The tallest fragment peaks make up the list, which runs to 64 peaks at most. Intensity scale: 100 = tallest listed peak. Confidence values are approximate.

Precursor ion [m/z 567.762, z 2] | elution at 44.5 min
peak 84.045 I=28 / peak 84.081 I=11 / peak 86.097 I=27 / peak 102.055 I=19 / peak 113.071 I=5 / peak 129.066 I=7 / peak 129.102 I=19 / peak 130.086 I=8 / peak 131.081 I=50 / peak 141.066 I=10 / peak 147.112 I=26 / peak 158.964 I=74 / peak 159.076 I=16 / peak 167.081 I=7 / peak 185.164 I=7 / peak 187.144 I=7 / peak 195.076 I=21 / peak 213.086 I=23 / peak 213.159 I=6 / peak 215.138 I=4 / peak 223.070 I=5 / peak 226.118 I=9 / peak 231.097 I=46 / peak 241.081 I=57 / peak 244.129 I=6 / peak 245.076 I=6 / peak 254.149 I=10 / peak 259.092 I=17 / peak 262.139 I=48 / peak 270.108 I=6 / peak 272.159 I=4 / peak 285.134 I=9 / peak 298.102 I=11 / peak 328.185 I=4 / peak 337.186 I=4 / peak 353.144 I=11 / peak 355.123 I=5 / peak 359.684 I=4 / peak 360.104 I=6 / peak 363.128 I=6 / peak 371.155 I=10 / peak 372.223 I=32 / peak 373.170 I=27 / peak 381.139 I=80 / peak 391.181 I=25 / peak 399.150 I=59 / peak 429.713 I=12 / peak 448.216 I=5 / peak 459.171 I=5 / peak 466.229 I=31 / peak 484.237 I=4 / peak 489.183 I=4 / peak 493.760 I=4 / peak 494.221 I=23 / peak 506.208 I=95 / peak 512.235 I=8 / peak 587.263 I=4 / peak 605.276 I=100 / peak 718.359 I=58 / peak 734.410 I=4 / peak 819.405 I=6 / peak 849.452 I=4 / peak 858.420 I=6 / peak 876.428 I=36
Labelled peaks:
ion	m/z
immonium E-H2O	84.045
immonium K-NH3	84.081
immonium L/I	86.097
a1	102.055
y1-H2O	129.102
y1-NH3	130.086
int(GT-CO)	131.081
int(GT-H2O)	141.066
y1	147.112
int(GT)	159.076
int(LV-CO)	185.164
int(TL-CO)	187.144
int(LV)	213.159
int(TL)	215.138
a2	231.097
b2-H2O	241.081
y2-H2O	244.129
int(DE)	245.076
int(GTL-H2O)	254.149
b2	259.092
y2	262.139
int(GTL)	272.159
b3-H2O	298.102
int(LVD)	328.185
y6^2	359.684
int(DED)	360.104
y3-H2O	373.170
y3	391.181
b4-H2O	399.150
y8-H2O^2	429.713
int(VDED)	459.171
y4-NH3	489.183
y4	506.208
b5-H2O	512.235
y5-H2O	587.263
y5	605.276
y6	718.359
y7	819.405
y8-H2O	858.420
y8	876.428
Leading candidate: EEGTLVDEDK, probability 0.99
PTMs: none
Chemical formula: C46H75N11O22
Share of listed intensity explained: 70%
Residues the ladder does not order: none

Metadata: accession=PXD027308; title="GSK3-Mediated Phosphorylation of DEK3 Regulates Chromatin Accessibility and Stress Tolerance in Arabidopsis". Derived from Arabidopsis thaliana. Recorded for this sample: material: seedling nuclei; time: 10 days old; genotype: DEK3-GFP wild type; treatment: GFP immunoprecipitation; extract: anti-GFP pull-down of cross-linked nuclear extract. Protease for the digest: trypsin. Fragmentation by HCD; spectra measured on Q Exactive.